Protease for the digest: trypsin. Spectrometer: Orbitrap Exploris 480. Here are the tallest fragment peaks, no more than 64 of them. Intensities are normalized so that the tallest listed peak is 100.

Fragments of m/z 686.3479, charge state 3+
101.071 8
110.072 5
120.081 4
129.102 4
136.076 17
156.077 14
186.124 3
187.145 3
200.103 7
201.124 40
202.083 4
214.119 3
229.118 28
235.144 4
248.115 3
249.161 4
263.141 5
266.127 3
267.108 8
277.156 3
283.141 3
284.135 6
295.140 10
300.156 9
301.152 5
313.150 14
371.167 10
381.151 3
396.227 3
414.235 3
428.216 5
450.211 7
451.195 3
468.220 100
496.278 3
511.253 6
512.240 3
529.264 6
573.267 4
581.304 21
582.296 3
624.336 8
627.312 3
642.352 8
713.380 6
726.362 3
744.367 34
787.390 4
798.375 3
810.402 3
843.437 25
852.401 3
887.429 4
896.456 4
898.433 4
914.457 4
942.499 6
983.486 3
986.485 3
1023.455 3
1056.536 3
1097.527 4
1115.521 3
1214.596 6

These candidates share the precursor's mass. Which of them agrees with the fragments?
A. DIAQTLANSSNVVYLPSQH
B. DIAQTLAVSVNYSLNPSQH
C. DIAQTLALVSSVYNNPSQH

(A)

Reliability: 0.99
Annotation:
156.08 → y1+
284.14 → y2+
371.17 → y3+
468.22 → y4+
581.30 → y5+
744.37 → y6+
843.44 → y7+
942.50 → y8+
1056.54 → y9+
229.12 → b2+
300.16 → b3+
428.22 → b4+
529.26 → b5+
642.35 → b6+
713.38 → b7+
914.46 → b9+
1115.52 → b11+
1214.60 → b12+
266.13 → y2-H2O+
267.11 → y2-NH3+
450.21 → y4-H2O+
451.20 → y4-NH3+
726.36 → y6-H2O+
511.25 → b5-H2O+
512.24 → b5-NH3+
624.34 → b6-H2O+
810.40 → b8-NH3+
896.46 → b9-H2O+
983.49 → b10-H2O+
1097.53 → b11-H2O+
201.12 → a2+
186.12 → int. NV-CO
200.10 → int. AQ
202.08 → int. NS
214.12 → int. NV
235.14 → int. VY-CO
249.16 → int. YL-CO
263.14 → int. VY
277.16 → int. YL
283.14 → int. AQT-H2O
295.14 → int. PSQ-H2O
301.15 → int. AQT
313.15 → int. PSQ
414.24 → int. IAQT
101.07 → immonium Q
110.07 → immonium H
136.08 → immonium Y